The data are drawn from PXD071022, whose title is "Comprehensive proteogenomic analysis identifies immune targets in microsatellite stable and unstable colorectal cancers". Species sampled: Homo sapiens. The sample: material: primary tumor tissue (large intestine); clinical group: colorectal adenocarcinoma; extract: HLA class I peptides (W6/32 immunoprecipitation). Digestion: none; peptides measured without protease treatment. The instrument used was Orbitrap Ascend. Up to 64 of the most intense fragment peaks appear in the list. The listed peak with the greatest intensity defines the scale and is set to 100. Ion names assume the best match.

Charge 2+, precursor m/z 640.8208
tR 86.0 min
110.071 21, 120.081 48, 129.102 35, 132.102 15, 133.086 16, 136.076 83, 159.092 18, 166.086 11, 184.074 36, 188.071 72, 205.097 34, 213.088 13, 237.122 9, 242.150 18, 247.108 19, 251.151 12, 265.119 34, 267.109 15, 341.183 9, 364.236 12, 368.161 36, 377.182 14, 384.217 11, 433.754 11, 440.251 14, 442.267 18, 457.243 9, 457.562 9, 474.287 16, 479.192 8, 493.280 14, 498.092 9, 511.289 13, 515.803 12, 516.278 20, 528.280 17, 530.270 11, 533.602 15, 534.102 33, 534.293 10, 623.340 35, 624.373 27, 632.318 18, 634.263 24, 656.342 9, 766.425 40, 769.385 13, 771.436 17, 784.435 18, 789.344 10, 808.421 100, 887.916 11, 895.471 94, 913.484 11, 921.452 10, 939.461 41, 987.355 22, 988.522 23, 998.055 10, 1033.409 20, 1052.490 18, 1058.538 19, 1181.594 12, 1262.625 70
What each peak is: y1 +W (205.097), y2 +Y (368.161), y4 +HE (634.263), y7 +KLL (988.522), b4 (534.293), b6 +LH (784.435), b7 +E (913.484), b7++ (457.243), y3-H2O (479.192), b4-H2O (516.278), b6-H2O (766.425), b7-H2O (895.471), b8-H2O (1058.538), a2 (265.119), int LLH (364.236), int LLHE (493.280), Imm-H (110.071), Imm-Y (136.076), Imm-W (159.092)
Candidates, best first: {"EYKLLHEYW": "99%"}
Modified residues: none; Molecular formula: C63H85N13O16; Error: +2.6 ppm; Intensity explained: 35%; Protein: E3 ubiquitin-protein ligase SHPRH (SHPRH, Q149N8); Position in protein: 1334-1342; Taxon: Homo sapiens; Measured neutral mass: 1279.627 Da